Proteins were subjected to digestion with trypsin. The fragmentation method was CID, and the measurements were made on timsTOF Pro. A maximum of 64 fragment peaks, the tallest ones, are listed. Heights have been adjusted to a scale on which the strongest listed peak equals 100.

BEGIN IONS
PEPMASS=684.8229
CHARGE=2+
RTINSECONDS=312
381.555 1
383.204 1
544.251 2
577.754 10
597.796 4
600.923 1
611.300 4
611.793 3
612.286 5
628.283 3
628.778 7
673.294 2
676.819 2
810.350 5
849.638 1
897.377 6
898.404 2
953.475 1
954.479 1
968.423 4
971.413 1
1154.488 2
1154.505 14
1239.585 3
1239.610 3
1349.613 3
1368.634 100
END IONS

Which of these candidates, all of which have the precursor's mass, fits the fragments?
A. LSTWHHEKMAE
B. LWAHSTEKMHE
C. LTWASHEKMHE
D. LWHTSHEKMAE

Candidate C, LTWASHEKMHE. Matched ions (b and y): 2 for A, 5 for B, 10 for C and 2 for D.

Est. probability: 99%
Fragment annotation: precursor = 1368.63, y9 = 1154.51, y9 2+ = 577.75, y7 = 897.38, y6 = 810.35, y8 = 968.42, b10 2+ = 611.30, y10 2+ = 628.28, y4 = 544.25, y5 = 673.29, b3-H2O = 383.20, b8 = 953.48